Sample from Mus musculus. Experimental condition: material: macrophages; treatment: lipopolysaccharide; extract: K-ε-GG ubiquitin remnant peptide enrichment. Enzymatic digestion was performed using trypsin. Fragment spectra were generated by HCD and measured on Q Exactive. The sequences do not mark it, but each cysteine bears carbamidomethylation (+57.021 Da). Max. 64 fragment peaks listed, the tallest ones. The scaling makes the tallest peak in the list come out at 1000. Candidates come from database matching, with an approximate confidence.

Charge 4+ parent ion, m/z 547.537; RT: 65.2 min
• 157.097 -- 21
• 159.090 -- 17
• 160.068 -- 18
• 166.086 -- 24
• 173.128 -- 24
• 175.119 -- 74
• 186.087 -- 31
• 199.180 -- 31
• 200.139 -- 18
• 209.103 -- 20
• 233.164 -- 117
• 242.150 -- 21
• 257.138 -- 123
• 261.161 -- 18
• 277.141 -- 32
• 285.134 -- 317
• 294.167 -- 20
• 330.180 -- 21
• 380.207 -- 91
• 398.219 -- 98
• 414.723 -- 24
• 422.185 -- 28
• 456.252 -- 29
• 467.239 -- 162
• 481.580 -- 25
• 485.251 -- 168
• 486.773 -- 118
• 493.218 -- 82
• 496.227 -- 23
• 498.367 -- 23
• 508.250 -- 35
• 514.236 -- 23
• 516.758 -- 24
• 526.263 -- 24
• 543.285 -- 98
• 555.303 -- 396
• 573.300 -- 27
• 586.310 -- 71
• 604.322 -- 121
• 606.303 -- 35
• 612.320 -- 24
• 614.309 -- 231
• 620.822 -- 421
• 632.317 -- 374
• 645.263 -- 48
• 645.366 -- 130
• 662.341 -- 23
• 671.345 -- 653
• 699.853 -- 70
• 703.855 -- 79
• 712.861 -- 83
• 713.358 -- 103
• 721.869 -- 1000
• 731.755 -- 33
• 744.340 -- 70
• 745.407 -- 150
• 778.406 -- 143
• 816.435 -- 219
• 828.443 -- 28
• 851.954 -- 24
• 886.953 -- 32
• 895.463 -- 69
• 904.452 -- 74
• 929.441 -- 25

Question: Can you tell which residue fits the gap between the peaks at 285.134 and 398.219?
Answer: The peaks are 113.085 apart, matching leucine or isoleucine (L/I) with residue mass 113.084.

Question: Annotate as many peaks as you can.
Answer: [(175.12, "y1"), (422.19, "y3"), (493.22, "y4"), (606.30, "y5"), (816.44, "y7"), (486.77, "y8(2+)"), (555.30, "y9(2+)"), (620.82, "y10(2+)"), (671.35, "y11(2+)"), (721.87, "y12(2+)"), (481.58, "y12(3+)"), (778.41, "y13(2+)"), (851.95, "y14(2+)"), (895.46, "y15(2+)"), (285.13, "b2"), (398.22, "b3"), (485.25, "b4"), (632.32, "b5"), (745.41, "b6"), (662.34, "y11-18(2+)"), (712.86, "y12-18(2+)"), (713.36, "y12-17(2+)"), (886.95, "y15-17(2+)"), (380.21, "b3-18"), (467.24, "b4-18"), (614.31, "b5-18"), (828.44, "b7-18"), (414.72, "b7-18(2+)"), (257.14, "a2"), (604.32, "a5"), (543.29, "precursor-17(4+)"), (233.16, "int(FL-28)"), (261.16, "int(FL)"), (294.17, "int(HR)")]

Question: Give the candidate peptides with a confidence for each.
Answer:
* HFLSFLTTMHRPILACSR | confident, 99%

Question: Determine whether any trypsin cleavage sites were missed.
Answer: It has none.

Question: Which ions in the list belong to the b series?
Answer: b2, b3, b4, b5 and b6.